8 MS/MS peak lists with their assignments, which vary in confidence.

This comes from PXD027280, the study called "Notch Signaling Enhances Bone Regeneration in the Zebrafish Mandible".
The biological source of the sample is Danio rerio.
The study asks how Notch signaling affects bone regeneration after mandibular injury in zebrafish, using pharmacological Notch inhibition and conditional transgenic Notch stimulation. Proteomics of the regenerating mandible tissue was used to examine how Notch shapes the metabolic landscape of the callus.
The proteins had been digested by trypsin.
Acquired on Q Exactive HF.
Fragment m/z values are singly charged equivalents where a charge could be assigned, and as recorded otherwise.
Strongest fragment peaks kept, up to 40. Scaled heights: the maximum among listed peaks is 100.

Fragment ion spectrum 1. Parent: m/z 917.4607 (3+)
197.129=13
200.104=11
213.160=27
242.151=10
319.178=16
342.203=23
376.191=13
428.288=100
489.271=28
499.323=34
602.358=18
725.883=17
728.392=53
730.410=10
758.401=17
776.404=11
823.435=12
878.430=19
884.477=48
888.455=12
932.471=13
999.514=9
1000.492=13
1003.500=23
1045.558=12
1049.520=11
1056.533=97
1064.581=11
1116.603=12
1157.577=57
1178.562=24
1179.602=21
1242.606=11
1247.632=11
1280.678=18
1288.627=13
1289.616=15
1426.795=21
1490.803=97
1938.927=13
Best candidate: APVTDTNIPSHLEQMLDILTQEER - 0.60
Annotation: y(8) 1003.500 | y(9) 1116.603 | y(10) 1247.632 | b(23)^2+ 1288.627 | y(16) 1938.927

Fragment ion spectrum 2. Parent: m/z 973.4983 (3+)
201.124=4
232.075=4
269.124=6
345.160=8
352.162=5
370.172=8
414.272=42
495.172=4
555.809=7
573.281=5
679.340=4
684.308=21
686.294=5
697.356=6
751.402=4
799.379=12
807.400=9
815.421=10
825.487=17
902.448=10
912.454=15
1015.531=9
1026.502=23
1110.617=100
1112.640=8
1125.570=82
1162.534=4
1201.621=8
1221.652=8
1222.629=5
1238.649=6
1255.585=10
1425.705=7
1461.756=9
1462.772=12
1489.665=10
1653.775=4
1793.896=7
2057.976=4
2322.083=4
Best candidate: AFGDSHALLNVPGNTWQPSTPNTVPGIK - 0.90
Precursor mass error: +0.3 ppm
Species: Danio rerio
Annotation: internal TV 201.124 | internal PGN 269.124 | internal PGNT 370.172 | y(4) 414.272 | y(11)^2+ 555.809 | internal PGNTWQ 684.308 | b(7) 686.294 | b(14)^2+ 697.356 | b(8) 799.379 | y(8) 825.487 | b(9) 912.454 | b(10) 1026.502 | y(11) 1110.617 | b(11) 1125.570 | y(12)-17 1221.652 | b(12) 1222.629 | y(17) 1793.896

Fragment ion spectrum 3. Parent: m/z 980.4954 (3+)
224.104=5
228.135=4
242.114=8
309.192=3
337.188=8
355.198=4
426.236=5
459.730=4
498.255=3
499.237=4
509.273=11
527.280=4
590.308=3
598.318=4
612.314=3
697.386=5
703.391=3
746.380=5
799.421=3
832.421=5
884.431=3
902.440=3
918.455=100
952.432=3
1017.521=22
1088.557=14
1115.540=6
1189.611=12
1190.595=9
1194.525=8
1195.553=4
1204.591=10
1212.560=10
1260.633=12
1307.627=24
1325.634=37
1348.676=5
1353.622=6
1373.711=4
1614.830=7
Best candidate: INQPHIFDC(+57.02)SIPGSLATAVPAMAQLC(+57.02)K - 0.90
Precursor mass error: +4.8 ppm
Species: Danio rerio
Annotation: internal PGS-18 224.104 | b(2) 228.135 | internal PGS 242.114 | internal SIPG 355.198 | internal PGSLA 426.236 | y(8)^2+ 459.730 | internal PAMAQ 499.237 | y(9)^2+ 509.273 | internal PGSLAT 527.280 | b(5) 590.308 | b(6) 703.391 | y(16)-17^2+ 799.421 | y(8) 918.455 | y(9) 1017.521 | y(10) 1088.557 | y(11) 1189.611 | b(10)-18 1194.525 | b(10) 1212.560 | y(12) 1260.633 | b(11)-18 1307.627 | b(11) 1325.634 | y(13) 1373.711 | y(16) 1614.830

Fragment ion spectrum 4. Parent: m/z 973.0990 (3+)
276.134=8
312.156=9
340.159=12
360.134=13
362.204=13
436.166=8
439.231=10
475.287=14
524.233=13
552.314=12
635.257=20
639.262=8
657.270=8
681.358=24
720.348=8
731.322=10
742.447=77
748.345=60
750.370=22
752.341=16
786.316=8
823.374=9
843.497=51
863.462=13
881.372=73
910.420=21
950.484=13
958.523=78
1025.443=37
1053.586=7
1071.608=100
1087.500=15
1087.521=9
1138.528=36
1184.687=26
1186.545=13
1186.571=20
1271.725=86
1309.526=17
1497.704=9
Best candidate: (+42.01)-ASASEHQGAPDSELDELLDSALDDFDK - 0.90
Precursor mass error: -1.1 ppm
Species: Danio rerio
Annotation: y(4) 524.233 | y(5) 639.262 | internal PDSELD 657.270 | y(13)^2+ 748.345 | y(6) 752.341 | y(7) 823.374 | b(9) 881.372 | y(8) 910.420 | y(9) 1025.443 | y(10) 1138.528 | b(13) 1309.526

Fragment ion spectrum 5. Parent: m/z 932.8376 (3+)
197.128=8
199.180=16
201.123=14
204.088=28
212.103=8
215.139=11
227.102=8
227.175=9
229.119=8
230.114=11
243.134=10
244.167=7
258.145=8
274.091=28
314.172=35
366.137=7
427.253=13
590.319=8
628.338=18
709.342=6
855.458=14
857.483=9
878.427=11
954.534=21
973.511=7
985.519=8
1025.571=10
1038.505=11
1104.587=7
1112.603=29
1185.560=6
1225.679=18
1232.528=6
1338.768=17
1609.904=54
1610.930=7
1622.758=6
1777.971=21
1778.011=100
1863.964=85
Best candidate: ALELYSDNIPAPELQEVLNEGILKK - 0.60
Annotation: b(3) 314.172 | b(4) 427.253 | b(5) 590.319 | y(14) 1609.904 | y(16) 1778.011

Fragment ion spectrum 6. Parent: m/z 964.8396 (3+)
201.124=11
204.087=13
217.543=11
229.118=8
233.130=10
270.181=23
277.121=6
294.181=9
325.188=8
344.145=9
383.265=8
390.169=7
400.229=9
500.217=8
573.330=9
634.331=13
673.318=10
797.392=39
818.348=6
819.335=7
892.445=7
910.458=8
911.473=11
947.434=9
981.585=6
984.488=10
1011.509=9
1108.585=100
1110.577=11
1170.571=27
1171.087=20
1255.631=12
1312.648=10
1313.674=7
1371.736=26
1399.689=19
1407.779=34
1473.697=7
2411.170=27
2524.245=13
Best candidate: VAVVLAGC(+57.02)GVFDGSEIHEASAVLVHLSR - 0.60
Annotation: b(3) 270.181 | y(17)^2+ 910.458 | y(9) 981.585 | y(22)^2+ 1170.571 | y(23) 2411.170 | y(24) 2524.245

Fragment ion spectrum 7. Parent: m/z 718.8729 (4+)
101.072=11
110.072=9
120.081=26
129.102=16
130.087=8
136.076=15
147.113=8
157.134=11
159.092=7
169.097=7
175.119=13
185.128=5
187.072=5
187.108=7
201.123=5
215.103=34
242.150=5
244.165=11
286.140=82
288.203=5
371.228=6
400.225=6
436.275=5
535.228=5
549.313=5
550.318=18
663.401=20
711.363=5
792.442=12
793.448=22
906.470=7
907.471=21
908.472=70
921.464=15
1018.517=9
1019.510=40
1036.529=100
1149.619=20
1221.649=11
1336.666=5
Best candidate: VPSISGTSVQNVNITGPAGTAGDFSISAPK - 0.60
Annotation: imm Q 101.072 | imm F 120.081 | y(1)-18 129.102 | y(1)-17 130.087 | y(1) 147.113 | y(2) 244.165 | b(8)-18 711.363 | y(9) 921.464

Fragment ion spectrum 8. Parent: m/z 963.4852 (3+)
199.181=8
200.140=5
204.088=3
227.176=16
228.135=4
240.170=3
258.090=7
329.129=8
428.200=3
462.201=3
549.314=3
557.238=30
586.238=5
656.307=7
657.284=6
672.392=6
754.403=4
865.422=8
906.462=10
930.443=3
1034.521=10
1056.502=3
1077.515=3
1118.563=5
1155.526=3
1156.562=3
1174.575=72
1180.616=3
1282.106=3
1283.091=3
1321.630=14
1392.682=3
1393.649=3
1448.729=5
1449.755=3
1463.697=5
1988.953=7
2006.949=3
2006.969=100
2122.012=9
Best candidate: LLVPC(+57.02)ALDPPNASC(+57.02)YVC(+57.02)ASKPEVTVK - 0.60
Annotation: a(2) 199.181 | b(2) 227.176 | internal PC(+57.02)A 329.129 | internal VPC(+57.02)A 428.200 | internal PC(+57.02)ALD 557.238 | y(6) 672.392 | y(23)^2+ 1282.106 | y(18)-18 1988.953 | y(18) 2006.969 | y(19) 2122.012